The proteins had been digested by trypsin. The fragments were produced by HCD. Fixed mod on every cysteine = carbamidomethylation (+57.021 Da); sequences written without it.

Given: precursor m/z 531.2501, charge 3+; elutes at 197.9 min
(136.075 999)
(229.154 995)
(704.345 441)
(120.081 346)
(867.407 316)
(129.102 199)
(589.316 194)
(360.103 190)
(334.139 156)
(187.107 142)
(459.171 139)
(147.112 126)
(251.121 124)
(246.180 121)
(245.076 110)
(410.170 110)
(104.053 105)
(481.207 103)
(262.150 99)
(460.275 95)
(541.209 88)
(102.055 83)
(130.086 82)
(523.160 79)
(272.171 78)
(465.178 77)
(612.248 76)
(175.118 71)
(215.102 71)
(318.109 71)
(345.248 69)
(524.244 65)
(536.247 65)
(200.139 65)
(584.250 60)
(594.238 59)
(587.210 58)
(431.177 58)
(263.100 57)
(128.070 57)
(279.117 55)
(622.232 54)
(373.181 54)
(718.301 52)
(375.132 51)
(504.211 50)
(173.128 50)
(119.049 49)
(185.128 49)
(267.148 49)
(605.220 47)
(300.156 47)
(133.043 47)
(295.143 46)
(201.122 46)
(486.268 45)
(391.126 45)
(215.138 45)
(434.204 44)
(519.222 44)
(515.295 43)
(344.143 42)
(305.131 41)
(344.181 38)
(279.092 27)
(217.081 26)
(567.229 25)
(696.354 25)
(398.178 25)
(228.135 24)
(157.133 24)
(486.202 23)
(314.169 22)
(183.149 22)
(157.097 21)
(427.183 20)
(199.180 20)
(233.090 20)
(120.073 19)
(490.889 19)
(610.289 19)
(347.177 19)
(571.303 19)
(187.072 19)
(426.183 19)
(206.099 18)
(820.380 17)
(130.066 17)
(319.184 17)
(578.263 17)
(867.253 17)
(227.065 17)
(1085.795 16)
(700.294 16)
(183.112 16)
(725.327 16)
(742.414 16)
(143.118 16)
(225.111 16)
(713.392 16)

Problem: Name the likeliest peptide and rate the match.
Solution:
- MFFDALYDEDVVK (confident, 99%)

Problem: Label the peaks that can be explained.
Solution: 147.112 = y_1 | 246.180 = y_2 | 345.248 = y_3 | 173.128 = y_3 2+ | 460.275 = y_4 | 589.316 = y_5 | 704.345 = y_6 | 867.407 = y_7 | 434.204 = y_7 2+ | 279.117 = b_2 | 426.183 = b_3 | 541.209 = b_4 | 612.248 = b_5 | 725.327 = b_6 | 129.102 = y_1-H2O | 130.086 = y_1-NH3 | 229.154 = y_2-NH3 | 571.303 = y_5-H2O | 594.238 = b_5-H2O | 251.121 = a_2 | 584.250 = a_5 | 157.133 = internal AL-CO | 185.128 = internal AL | 187.072 = internal DA | 187.107 = internal DV-CO | 215.102 = internal DV | 217.081 = internal DE-CO | 227.065 = internal DE-H2O | 245.076 = internal DE | 263.100 = internal FD | 267.148 = internal FF-CO | 295.143 = internal FF | 300.156 = internal DAL | 314.169 = internal DVV | 334.139 = internal FDA | 344.143 = internal EDV | 360.103 = internal DED | 410.170 = internal FFD | 459.171 = internal DEDV | 481.207 = internal FFDA | 102.055 = imm. E | 104.053 = imm. M | 120.081 = imm. F | 136.075 = imm. Y

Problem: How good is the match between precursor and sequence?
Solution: Calculation gives m/z 531.2498, hence an error of +0.5 ppm.

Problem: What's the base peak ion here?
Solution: m/z 136.075, ion imm. Y, the immonium ion of tyrosine.

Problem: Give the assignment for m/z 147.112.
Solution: m/z 147.112 is due to y_1, that is, the last residue (K), charge 1+.